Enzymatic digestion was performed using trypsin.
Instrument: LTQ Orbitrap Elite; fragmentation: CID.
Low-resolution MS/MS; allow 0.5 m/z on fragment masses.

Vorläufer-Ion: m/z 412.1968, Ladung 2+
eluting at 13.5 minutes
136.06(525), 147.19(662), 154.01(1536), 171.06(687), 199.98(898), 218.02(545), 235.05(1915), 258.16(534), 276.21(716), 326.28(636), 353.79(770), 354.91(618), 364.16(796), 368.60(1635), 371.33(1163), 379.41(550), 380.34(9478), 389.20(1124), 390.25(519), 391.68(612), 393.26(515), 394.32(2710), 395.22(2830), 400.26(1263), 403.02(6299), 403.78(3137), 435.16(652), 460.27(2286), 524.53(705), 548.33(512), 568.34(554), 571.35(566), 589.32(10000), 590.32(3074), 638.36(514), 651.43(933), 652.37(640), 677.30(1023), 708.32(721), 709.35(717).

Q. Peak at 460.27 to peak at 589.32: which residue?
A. Measured gap 129.05 versus residue mass 129.04: a match to glutamate (E).

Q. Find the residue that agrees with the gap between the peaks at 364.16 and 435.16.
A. With a residue mass of 71.04, alanine (A) matches the gap of 71.00.

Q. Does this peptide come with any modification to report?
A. Yes, specifically oxidation on M2.

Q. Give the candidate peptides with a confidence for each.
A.
#1 SM[+15.9949]EALEK - high, 99%

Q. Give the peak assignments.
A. y1 147.19, b2 235.05, y2-H2O 258.16, y2 276.21, b3 364.16, y6²⁺ 368.60, y3-H2O 371.33, y3 389.20, p-H2O²⁺ 403.02, b4 435.16, y4 460.27, b5 548.33, y5-H2O 571.35, y5 589.32, y5+i 590.32, b6 677.30